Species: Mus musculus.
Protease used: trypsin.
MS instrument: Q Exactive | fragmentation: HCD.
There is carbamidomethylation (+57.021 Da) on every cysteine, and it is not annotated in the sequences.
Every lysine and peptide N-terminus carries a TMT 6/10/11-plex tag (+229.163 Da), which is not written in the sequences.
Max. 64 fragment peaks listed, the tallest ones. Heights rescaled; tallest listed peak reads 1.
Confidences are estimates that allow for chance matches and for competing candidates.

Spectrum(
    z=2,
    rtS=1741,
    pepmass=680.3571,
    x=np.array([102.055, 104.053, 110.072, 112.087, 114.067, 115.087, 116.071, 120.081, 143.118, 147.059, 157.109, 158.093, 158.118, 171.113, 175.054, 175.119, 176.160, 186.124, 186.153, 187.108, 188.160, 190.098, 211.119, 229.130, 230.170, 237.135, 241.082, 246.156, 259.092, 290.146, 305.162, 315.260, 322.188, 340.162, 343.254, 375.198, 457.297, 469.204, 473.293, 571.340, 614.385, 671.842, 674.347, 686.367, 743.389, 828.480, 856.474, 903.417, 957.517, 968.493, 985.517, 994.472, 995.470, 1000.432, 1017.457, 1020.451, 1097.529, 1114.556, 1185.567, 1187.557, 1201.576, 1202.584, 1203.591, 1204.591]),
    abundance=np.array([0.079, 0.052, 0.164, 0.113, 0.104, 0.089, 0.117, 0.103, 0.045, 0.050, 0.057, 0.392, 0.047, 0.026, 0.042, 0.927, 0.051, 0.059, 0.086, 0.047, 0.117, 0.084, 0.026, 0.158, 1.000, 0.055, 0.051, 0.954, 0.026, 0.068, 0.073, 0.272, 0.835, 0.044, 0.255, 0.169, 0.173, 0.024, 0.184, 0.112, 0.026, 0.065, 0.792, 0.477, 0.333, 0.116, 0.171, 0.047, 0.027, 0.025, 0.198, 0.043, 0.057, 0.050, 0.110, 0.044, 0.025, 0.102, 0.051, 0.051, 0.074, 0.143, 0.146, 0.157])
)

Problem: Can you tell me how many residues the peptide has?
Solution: 10 residues in total.

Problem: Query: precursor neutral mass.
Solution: The m/z less the proton mass (1.00728), all multiplied by 2, is 1358.700 Da.

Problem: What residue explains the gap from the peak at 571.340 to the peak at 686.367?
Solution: That is a gap of 115.027, so it matches aspartate (D) (residue mass 115.027).

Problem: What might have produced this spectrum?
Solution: LNNDGLEEAR
Probability correct: 99%

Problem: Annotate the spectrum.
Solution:
cleaved tag 230.170
y2 246.156
y1 175.119
y6 674.347
b4 686.367
y1-NH3 158.093
b5 743.389
a1 315.260
b1 343.254
b7 985.517
b2 457.297
b6 856.474
y3 375.198
y2-NH3 229.130
a6 828.480
imm(R-NH3) 112.087
b3 571.340
y9 1017.457
b8 1114.556
imm(E) 102.055
precursor-NH3++ 671.842
y1-H2O 157.109
internal EE-H2O 241.082
y9-NH3 1000.432
y8 903.417
internal GL-CO 143.118
a7 957.517
internal GL 171.113
internal EE 259.092
b8-NH3 1097.529
b7-NH3 968.493

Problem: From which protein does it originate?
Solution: Bisphosphoglycerate mutase (Bpgm, P15327), residues 30 to 39.

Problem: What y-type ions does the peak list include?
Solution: y1, y2, y3, y6, y8 and y9.

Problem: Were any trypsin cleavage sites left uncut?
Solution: No site was missed.